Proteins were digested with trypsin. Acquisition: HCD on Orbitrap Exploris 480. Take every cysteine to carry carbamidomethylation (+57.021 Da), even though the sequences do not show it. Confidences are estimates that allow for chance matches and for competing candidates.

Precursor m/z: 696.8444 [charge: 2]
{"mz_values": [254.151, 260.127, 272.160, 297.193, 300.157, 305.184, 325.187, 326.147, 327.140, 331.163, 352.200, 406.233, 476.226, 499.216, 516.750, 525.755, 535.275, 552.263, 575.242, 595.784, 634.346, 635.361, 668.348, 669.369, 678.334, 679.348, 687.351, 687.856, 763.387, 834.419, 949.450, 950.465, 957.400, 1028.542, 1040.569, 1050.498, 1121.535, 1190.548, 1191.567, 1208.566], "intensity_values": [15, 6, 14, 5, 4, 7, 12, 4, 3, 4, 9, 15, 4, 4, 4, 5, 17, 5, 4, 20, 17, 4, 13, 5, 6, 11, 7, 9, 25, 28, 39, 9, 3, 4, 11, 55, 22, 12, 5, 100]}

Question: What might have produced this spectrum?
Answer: AISATDAEVETASK (very strong, 99%)

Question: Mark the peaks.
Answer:
m/z 1208.566: y12
m/z 1050.498: y10
m/z 949.450: y9
m/z 834.419: y8
m/z 763.387: y7
m/z 1121.535: y11
m/z 595.784: y12-H2O²⁺
m/z 535.275: y5
m/z 634.346: y6
m/z 254.151: b3-H2O
m/z 406.233: y4
m/z 272.160: b3
m/z 325.187: b4-H2O
m/z 1190.548: y12-H2O
m/z 305.184: y3
m/z 260.127: int SAT
m/z 525.755: y10²⁺
m/z 552.263: y11-H2O²⁺
m/z 300.157: int AEV
m/z 516.750: y10-H2O²⁺